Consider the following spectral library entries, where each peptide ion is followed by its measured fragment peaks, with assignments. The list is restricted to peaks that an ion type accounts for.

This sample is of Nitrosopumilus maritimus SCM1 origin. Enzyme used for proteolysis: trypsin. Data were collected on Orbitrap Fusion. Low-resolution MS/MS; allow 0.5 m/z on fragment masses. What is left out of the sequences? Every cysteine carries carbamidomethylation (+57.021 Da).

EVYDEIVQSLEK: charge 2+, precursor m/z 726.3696
moz: 136.07, relInt: 714, id: Y immonium
moz: 147.15, relInt: 124, id: y1
moz: 201.12, relInt: 990, id: a2
moz: 211.09, relInt: 154, id: b2-H2O
moz: 229.14, relInt: 409, id: b2
moz: 258.10, relInt: 126, id: y2-H2O
moz: 276.18, relInt: 110, id: y2
moz: 372.31, relInt: 74, id: y3-NH3
moz: 374.21, relInt: 69, id: b3-H2O
moz: 389.28, relInt: 110, id: y3
moz: 458.31, relInt: 68, id: y4-H2O
moz: 476.30, relInt: 401, id: y4
moz: 477.35, relInt: 91, id: y4 isotope
moz: 489.21, relInt: 209, id: b4-H2O
moz: 507.27, relInt: 100, id: b4
moz: 586.41, relInt: 80, id: y5-H2O
moz: 587.40, relInt: 186, id: y5-NH3
moz: 604.38, relInt: 467, id: y5
moz: 605.41, relInt: 101, id: y5 isotope
moz: 618.27, relInt: 175, id: b5-H2O
moz: 636.22, relInt: 82, id: b5
moz: 703.46, relInt: 999, id: y6
moz: 704.43, relInt: 299, id: y6 isotope
moz: 816.49, relInt: 464, id: y7
moz: 817.60, relInt: 161, id: y7 isotope
moz: 945.61, relInt: 290, id: y8
moz: 946.58, relInt: 191, id: y8 isotope
moz: 1060.60, relInt: 848, id: y9
moz: 1061.62, relInt: 345, id: y9 isotope
moz: 1223.73, relInt: 801, id: y10
moz: 1224.68, relInt: 542, id: y10 isotope
Confidence: high

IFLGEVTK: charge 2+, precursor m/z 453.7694
moz: 120.19, relInt: 535, id: F immonium
moz: 129.14, relInt: 111, id: y1-H2O
moz: 147.16, relInt: 81, id: y1
moz: 233.24, relInt: 748, id: a2
moz: 248.24, relInt: 239, id: y2
moz: 261.21, relInt: 323, id: b2
moz: 347.30, relInt: 137, id: y3
moz: 476.34, relInt: 30, id: y4
moz: 533.41, relInt: 411, id: y5
moz: 534.35, relInt: 119, id: y5 isotope
moz: 628.44, relInt: 39, id: y6-H2O
moz: 646.44, relInt: 999, id: y6
moz: 647.42, relInt: 378, id: y6 isotope
moz: 793.51, relInt: 528, id: y7
moz: 794.50, relInt: 297, id: y7 isotope
Confidence: high

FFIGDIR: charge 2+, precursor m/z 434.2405
moz: 175.18, relInt: 109, id: y1
moz: 267.21, relInt: 619, id: a2
moz: 271.26, relInt: 50, id: y2-NH3
moz: 288.24, relInt: 999, id: y2
moz: 295.15, relInt: 152, id: b2
moz: 403.29, relInt: 18, id: y3
moz: 443.26, relInt: 22, id: y4-NH3
moz: 460.29, relInt: 243, id: y4
moz: 461.29, relInt: 36, id: y4 isotope
moz: 556.37, relInt: 30, id: y5-NH3
moz: 573.36, relInt: 697, id: y5
moz: 574.37, relInt: 177, id: y5 isotope
moz: 720.43, relInt: 182, id: y6
moz: 721.45, relInt: 78, id: y6 isotope
Confidence: high